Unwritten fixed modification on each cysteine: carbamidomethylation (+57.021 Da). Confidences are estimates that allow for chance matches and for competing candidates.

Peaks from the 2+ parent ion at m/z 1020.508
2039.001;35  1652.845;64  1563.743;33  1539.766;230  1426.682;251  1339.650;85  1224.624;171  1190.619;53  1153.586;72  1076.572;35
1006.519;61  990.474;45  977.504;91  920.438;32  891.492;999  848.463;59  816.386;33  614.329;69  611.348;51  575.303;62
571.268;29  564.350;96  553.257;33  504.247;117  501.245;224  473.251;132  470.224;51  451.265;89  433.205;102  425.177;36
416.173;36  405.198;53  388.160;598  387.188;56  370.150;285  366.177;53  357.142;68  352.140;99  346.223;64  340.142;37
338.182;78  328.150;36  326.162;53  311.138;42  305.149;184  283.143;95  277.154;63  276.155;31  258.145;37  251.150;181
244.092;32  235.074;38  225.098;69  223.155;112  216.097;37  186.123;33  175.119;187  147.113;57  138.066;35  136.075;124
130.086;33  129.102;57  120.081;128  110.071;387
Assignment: YSHLLSDAFDPTEIYIR
Posterior probability: 0.98
Lower-ranked matches: n/a
PTMs: none; Formula: C94H138N22O29; Residues the ladder does not order: Y1-H3, P11-E13, Y15-I16
Fragment annotation: 110.071 is H immonium, 120.081 is F immonium, 136.075 is Y immonium, 175.119 is y1, 223.155 is internal HL-CO, 225.098 is internal SH, 251.150 is internal HL, 277.154 is internal IY, 328.150 is internal PTE, 338.182 is internal SHL, 370.150 is b3-H2O, 387.188 is internal LSDA, 388.160 is b3, 451.265 is y3, 473.251 is a4, 501.245 is b4, 564.350 is y4, 614.329 is b5, 816.386 is b7, 891.492 is y7, 1006.519 is y8, 1153.586 is y9, 1224.624 is y10, 1339.650 is y11, 1426.682 is y12, 1539.766 is y13, 1652.845 is y14

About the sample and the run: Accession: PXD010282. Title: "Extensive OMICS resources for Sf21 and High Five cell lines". Species listed for the study: Spodoptera frugiperda and Trichoplusia ni. Experimental condition: strain: Sf21; material: cells; extract: tryptic peptides, high pH reversed-phase prefractionated; method: MaxQuant Andromeda peak list, HCD FTMS. Protease: trypsin. The peak lists were processed by MaxQuant, which moves fragments of known charge to their 1+ m/z.